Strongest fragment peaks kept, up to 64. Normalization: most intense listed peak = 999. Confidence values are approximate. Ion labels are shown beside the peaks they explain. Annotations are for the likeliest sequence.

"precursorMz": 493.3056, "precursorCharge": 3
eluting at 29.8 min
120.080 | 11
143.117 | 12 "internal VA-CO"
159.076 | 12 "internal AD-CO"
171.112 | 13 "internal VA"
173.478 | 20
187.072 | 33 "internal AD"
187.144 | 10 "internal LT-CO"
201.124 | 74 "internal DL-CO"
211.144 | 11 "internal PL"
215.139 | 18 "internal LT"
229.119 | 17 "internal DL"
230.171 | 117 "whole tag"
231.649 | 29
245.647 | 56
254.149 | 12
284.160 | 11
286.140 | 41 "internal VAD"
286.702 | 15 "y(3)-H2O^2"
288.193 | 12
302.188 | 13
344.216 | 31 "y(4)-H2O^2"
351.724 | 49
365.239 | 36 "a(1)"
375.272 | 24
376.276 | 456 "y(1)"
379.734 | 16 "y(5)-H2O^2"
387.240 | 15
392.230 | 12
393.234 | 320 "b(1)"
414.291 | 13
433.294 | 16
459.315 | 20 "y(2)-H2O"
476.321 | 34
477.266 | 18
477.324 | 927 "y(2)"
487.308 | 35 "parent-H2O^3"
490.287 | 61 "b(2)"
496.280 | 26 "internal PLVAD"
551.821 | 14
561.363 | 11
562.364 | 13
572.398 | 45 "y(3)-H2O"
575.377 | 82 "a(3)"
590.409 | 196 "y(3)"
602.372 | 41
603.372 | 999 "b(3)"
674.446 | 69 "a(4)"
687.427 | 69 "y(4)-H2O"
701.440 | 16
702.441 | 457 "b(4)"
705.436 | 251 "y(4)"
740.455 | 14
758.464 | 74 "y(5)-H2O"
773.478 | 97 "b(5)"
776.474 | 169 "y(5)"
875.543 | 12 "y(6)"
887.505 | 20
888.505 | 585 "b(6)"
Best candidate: [+229.1629]-YPLVADLTK[+229.1629] (confidence 99%)
Modifications: a TMT 6/10/11-plex tag on the N-terminus and a TMT 6/10/11-plex tag on K9
Molecular formula: C64[13C]8H118N12[15N]2O18
Calculated monoisotopic mass: 1476.8958 Da
Precursor error: -0.5 ppm
Bonds covered: 8 of 8
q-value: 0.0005
From protein: Peroxiredoxin (CHLRE_02g114600v5, A8I2V3)
Protein's organism: Chlamydomonas reinhardtii
Order taken from the database: none

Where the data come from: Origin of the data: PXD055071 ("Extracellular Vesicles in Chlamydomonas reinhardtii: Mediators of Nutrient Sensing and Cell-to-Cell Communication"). Sample species: Chlamydomonas reinhardtii. The sample was digested using trypsin. Measured on Orbitrap Fusion (HCD).